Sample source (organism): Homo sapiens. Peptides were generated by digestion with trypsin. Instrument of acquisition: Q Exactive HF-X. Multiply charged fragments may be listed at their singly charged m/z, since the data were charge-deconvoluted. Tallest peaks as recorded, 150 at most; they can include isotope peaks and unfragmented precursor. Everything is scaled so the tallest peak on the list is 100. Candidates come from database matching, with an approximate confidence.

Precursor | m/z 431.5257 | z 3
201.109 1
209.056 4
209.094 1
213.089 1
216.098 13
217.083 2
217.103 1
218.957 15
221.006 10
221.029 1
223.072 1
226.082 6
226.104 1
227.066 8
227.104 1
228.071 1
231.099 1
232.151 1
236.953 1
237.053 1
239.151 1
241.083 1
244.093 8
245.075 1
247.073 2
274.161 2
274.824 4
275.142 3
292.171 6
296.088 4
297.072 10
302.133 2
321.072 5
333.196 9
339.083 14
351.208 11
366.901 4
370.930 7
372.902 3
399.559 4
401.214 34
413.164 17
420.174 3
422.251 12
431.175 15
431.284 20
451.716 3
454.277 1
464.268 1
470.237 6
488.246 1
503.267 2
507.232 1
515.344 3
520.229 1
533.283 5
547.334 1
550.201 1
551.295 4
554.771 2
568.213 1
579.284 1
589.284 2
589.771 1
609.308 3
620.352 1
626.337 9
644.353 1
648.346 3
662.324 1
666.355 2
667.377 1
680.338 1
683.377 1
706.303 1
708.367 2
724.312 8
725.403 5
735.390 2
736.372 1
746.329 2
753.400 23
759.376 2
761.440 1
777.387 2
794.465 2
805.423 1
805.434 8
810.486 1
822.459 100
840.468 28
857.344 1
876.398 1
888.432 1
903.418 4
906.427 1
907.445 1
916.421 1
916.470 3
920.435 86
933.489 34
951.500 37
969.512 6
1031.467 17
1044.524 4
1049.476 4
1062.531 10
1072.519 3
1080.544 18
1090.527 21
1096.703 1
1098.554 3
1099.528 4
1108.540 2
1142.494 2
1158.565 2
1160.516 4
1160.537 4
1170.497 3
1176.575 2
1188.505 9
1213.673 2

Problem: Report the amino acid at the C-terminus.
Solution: Arginine, R.

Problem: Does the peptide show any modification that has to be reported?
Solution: Yes, specifically phosphorylation on S7.

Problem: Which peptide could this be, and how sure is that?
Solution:
- NEEPVRS[Phospho]PER (confidence 99%)

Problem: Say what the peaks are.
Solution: y3(2+) 201.109; internal-EP-18 209.094; a2 216.098; a2 isotope 217.103; b2-18 226.082; b2-17 227.066; internal-EP 227.104; b2-17 isotope 228.071; b2 244.093; y3 401.214; y7-18(2+) 451.716; y4-98 470.237; internal-PVRS[Phospho] 520.229; y4-18 550.201; y4 568.213; y5-98 626.337; y5-18 706.303; y5 724.312; y6-98 725.403; y7-98 822.459; y7 920.435; y8-98 951.500; y8-18 1031.467; y8 1049.476; y9-98 1080.544; y9-18 1160.516